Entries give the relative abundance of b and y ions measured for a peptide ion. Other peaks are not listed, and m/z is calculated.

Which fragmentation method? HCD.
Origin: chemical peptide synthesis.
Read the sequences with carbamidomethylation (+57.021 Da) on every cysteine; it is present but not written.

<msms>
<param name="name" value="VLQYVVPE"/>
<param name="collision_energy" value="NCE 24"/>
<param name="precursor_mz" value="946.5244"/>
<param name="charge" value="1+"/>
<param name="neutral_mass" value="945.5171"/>
<ions>
  <pt Mz="245.113" height="6" ion="y2"/>
  <pt Mz="341.218" height="12" ion="b3"/>
  <pt Mz="344.182" height="4" ion="y3"/>
  <pt Mz="504.282" height="22" ion="b4"/>
  <pt Mz="603.350" height="84" ion="b5"/>
  <pt Mz="702.419" height="100" ion="b6"/>
  <pt Mz="799.471" height="1" ion="b7"/>
</ions>
</msms>

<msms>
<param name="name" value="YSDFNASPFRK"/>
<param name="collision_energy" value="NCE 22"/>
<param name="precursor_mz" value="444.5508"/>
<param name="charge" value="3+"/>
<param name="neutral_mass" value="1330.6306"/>
<ions>
  <pt Mz="251.103" height="10" ion="b2"/>
  <pt Mz="274.171" height="7" ion="y4 2+"/>
  <pt Mz="317.687" height="4" ion="y5 2+"/>
  <pt Mz="353.206" height="1" ion="y6 2+"/>
  <pt Mz="366.130" height="2" ion="b3"/>
  <pt Mz="410.227" height="5" ion="y7 2+"/>
  <pt Mz="450.282" height="1" ion="y3"/>
  <pt Mz="483.761" height="15" ion="y8 2+"/>
  <pt Mz="541.275" height="54" ion="y9 2+"/>
  <pt Mz="547.335" height="32" ion="y4"/>
  <pt Mz="584.791" height="100" ion="y10 2+"/>
  <pt Mz="627.241" height="4" ion="b5"/>
  <pt Mz="634.367" height="8" ion="y5"/>
  <pt Mz="698.278" height="5" ion="b6"/>
  <pt Mz="705.404" height="3" ion="y6"/>
  <pt Mz="819.447" height="2" ion="y7"/>
</ions>
</msms>

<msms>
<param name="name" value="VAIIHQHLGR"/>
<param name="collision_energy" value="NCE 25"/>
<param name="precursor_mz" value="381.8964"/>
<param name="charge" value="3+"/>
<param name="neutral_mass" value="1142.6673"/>
<ions>
  <pt Mz="171.113" height="21" ion="b2"/>
  <pt Mz="175.119" height="3" ion="y1"/>
  <pt Mz="232.140" height="8" ion="y2"/>
  <pt Mz="284.197" height="3" ion="b3"/>
  <pt Mz="305.675" height="1" ion="y5 2+"/>
  <pt Mz="345.224" height="8" ion="y3"/>
  <pt Mz="374.204" height="94" ion="y6 2+"/>
  <pt Mz="430.746" height="57" ion="y7 2+"/>
  <pt Mz="482.283" height="22" ion="y4"/>
  <pt Mz="487.288" height="63" ion="y8 2+"/>
  <pt Mz="522.807" height="100" ion="y9 2+"/>
  <pt Mz="610.342" height="27" ion="y5"/>
  <pt Mz="747.401" height="20" ion="y6"/>
  <pt Mz="860.485" height="4" ion="y7"/>
</ions>
</msms>

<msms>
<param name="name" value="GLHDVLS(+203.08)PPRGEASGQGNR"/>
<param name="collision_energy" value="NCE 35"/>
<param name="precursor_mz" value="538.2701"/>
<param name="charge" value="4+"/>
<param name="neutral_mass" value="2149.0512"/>
<ions>
  <pt Mz="175.119" height="18" ion="y1"/>
  <pt Mz="308.172" height="53" ion="b3"/>
  <pt Mz="346.183" height="14" ion="y3"/>
  <pt Mz="423.199" height="59" ion="b4"/>
  <pt Mz="474.242" height="3" ion="y4"/>
  <pt Mz="522.267" height="37" ion="b5"/>
  <pt Mz="531.263" height="7" ion="y5"/>
  <pt Mz="564.779" height="11" ion="y11 2+"/>
  <pt Mz="613.305" height="100" ion="y12 2+"/>
  <pt Mz="618.295" height="7" ion="y6"/>
  <pt Mz="635.351" height="16" ion="b6"/>
  <pt Mz="689.333" height="10" ion="y7"/>
  <pt Mz="698.351" height="3" ion="y18 3+"/>
  <pt Mz="875.397" height="11" ion="y9"/>
</ions>
</msms>

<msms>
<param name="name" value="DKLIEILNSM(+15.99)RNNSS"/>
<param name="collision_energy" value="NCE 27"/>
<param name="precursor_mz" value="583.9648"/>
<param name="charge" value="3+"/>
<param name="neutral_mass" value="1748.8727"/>
<ions>
  <pt Mz="106.050" height="22" ion="y1"/>
  <pt Mz="193.082" height="22" ion="y2"/>
  <pt Mz="244.129" height="19" ion="b2"/>
  <pt Mz="307.125" height="2" ion="y3"/>
  <pt Mz="356.716" height="3" ion="b6 2+"/>
  <pt Mz="357.213" height="16" ion="b3"/>
  <pt Mz="406.172" height="5" ion="y7 2+"/>
  <pt Mz="413.258" height="6" ion="b7 2+"/>
  <pt Mz="463.193" height="7" ion="y8 2+"/>
  <pt Mz="470.297" height="23" ion="b4"/>
  <pt Mz="513.795" height="5" ion="b9 2+"/>
  <pt Mz="519.735" height="8" ion="y9 2+"/>
  <pt Mz="577.269" height="11" ion="y5"/>
  <pt Mz="599.340" height="47" ion="b5"/>
  <pt Mz="665.363" height="4" ion="b11 2+"/>
  <pt Mz="712.424" height="100" ion="b6"/>
  <pt Mz="722.385" height="12" ion="b12 2+"/>
  <pt Mz="724.304" height="10" ion="y6"/>
  <pt Mz="779.406" height="37" ion="b13 2+"/>
  <pt Mz="811.336" height="24" ion="y7"/>
  <pt Mz="822.922" height="17" ion="b14 2+"/>
  <pt Mz="825.508" height="28" ion="b7"/>
  <pt Mz="925.379" height="37" ion="y8"/>
  <pt Mz="939.551" height="3" ion="b8"/>
  <pt Mz="1038.463" height="2" ion="y9"/>
</ions>
</msms>

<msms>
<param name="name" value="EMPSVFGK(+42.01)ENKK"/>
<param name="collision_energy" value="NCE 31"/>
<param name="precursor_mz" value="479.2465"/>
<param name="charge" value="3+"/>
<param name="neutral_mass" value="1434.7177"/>
<ions>
  <pt Mz="147.113" height="9" ion="y1"/>
  <pt Mz="261.090" height="8" ion="b2"/>
  <pt Mz="275.208" height="3" ion="y2"/>
  <pt Mz="344.703" height="2" ion="y5 2+"/>
  <pt Mz="373.214" height="7" ion="y6 2+"/>
  <pt Mz="389.251" height="8" ion="y3"/>
  <pt Mz="446.748" height="41" ion="y7 2+"/>
  <pt Mz="496.282" height="23" ion="y8 2+"/>
  <pt Mz="518.293" height="10" ion="y4"/>
  <pt Mz="539.798" height="52" ion="y9 2+"/>
  <pt Mz="588.325" height="100" ion="y10 2+"/>
  <pt Mz="688.399" height="6" ion="y5"/>
  <pt Mz="745.420" height="41" ion="y6"/>
  <pt Mz="892.489" height="59" ion="y7"/>
  <pt Mz="991.557" height="17" ion="y8"/>
  <pt Mz="1078.589" height="19" ion="y9"/>
</ions>
</msms>

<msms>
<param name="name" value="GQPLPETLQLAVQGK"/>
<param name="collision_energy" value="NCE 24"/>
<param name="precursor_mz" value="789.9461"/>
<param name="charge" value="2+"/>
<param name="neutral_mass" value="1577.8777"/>
<ions>
  <pt Mz="186.087" height="28" ion="b2"/>
  <pt Mz="204.134" height="4" ion="y2"/>
  <pt Mz="283.140" height="19" ion="b3"/>
  <pt Mz="332.193" height="5" ion="y3"/>
  <pt Mz="396.224" height="26" ion="b4"/>
  <pt Mz="431.261" height="4" ion="y4"/>
  <pt Mz="502.298" height="4" ion="y5"/>
  <pt Mz="592.338" height="66" ion="y11 2+"/>
  <pt Mz="615.382" height="3" ion="y6"/>
  <pt Mz="648.880" height="3" ion="y12 2+"/>
  <pt Mz="697.406" height="100" ion="y13 2+"/>
  <pt Mz="743.441" height="4" ion="y7"/>
  <pt Mz="856.525" height="3" ion="y8"/>
  <pt Mz="957.573" height="3" ion="y9"/>
  <pt Mz="1086.615" height="2" ion="y10"/>
  <pt Mz="1148.631" height="1" ion="b11"/>
  <pt Mz="1183.668" height="87" ion="y11"/>
  <pt Mz="1247.699" height="1" ion="b12"/>
  <pt Mz="1296.752" height="3" ion="y12"/>
  <pt Mz="1393.805" height="19" ion="y13"/>
</ions>
</msms>

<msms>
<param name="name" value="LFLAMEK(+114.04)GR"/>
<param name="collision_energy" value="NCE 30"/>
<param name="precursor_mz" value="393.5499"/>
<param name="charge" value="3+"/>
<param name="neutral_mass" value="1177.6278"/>
<ions>
  <pt Mz="175.119" height="12" ion="y1"/>
  <pt Mz="232.140" height="32" ion="y2"/>
  <pt Mz="261.160" height="70" ion="b2"/>
  <pt Mz="302.164" height="2" ion="y4 2+"/>
  <pt Mz="367.684" height="20" ion="y5 2+"/>
  <pt Mz="374.244" height="12" ion="b3"/>
  <pt Mz="403.203" height="9" ion="y6 2+"/>
  <pt Mz="445.281" height="4" ion="b4"/>
  <pt Mz="459.745" height="4" ion="y7 2+"/>
  <pt Mz="474.278" height="51" ion="y3"/>
  <pt Mz="603.321" height="75" ion="y4"/>
  <pt Mz="734.361" height="87" ion="y5"/>
  <pt Mz="805.398" height="100" ion="y6"/>
  <pt Mz="918.483" height="5" ion="y7"/>
</ions>
</msms>